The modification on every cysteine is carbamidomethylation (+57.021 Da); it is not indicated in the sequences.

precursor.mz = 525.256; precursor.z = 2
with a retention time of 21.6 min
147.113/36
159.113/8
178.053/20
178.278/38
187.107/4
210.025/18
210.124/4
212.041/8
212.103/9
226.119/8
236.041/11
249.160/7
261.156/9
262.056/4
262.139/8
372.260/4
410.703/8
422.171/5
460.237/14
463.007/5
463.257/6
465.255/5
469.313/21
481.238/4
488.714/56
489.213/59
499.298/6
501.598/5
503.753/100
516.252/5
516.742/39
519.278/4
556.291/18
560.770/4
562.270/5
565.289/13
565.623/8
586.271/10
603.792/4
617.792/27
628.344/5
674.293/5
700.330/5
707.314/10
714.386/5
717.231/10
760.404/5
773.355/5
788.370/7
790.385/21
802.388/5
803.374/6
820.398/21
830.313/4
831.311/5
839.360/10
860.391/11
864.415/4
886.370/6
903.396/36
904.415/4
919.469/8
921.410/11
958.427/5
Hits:
  [Carbamyl]-SVLRECDK [0.90]
Molecular formula: C41H72N14O16S; Calculated monoisotopic mass: 1048.4971 Da; Residues the ladder does not order: none
Labelled peaks: 147.113 -> y1+, 262.139 -> y2+, 422.171 -> y3+, 707.314 -> y5+, 820.398 -> y6+, 410.703 -> y6++, 919.469 -> y7+, 460.237 -> y7++, 499.298 -> b4+, 628.344 -> b5+, 788.370 -> b6+, 903.396 -> b7+, 802.388 -> y6-H2O+, 803.374 -> y6-NH3+, 212.103 -> b2-H2O+, 886.370 -> b7-NH3+, 516.252 -> precursor-H2O++, 516.742 -> precursor-NH3++

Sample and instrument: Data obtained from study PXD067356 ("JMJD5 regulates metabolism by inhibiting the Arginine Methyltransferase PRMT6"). Species listed for the study: Homo sapiens and Mus musculus. The protease here was trypsin. Setup: Orbitrap Fusion Lumos, HCD.